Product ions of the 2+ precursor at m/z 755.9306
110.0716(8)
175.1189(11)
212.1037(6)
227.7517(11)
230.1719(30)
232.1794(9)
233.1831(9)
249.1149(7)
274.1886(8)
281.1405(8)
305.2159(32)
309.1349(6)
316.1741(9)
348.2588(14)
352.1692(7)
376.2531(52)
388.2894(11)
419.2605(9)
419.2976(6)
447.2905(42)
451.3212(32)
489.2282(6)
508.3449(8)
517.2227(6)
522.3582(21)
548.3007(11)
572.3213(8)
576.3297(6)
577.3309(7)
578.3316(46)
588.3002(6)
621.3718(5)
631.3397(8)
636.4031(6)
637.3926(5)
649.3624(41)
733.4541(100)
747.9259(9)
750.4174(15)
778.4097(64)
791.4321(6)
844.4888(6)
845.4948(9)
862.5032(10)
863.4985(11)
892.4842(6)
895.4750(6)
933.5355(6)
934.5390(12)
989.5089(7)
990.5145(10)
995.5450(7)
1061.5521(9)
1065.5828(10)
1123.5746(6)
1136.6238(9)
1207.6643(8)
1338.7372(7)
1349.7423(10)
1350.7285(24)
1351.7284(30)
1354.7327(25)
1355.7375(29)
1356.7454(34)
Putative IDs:
1. (tmtpro)-AAMAEPNAK(tmtpro) (99%)
Modifications: a TMTpro tag on the N-terminus and a TMTpro tag on K9 | Formula: C53[13C]14H113N13[15N]4O19S | Calculated monoisotopic mass: 1509.8470 Da | Intensity explained: 51% | Backbone bonds with an ion: 8 of 8 | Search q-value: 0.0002 | From protein: Squalene monooxygenase (SQLE, Q14534) | Protein's organism: Homo sapiens | Observed mass: 1509.847 Da | Order not fixed by the main ion series: none
Fragment ions:
| m/z | ion |
|---|---|
| 733.4541 | y4 |
| 778.4097 | b5 |
| 376.2531 | b1 |
| 578.3316 | b3 |
| 447.2905 | b2 |
| 649.3624 | b4 |
| 305.2159 | tag ion |
| 451.3212 | y1 |
| 522.3582 | y2 |
| 750.4174 | a5 |
| 348.2588 | a1 |
| 862.5032 | y5 |
| 989.5089 | b7 |
| 212.1037 | PN internal |
| 933.5355 | y6 |
| 636.4031 | y3 |
| 419.2976 | a2 |
| 844.4888 | y5-H2O |
| 621.3718 | a4 |

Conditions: The sample under study is from Homo sapiens. Cleaved with trypsin. Fragmentation = HCD.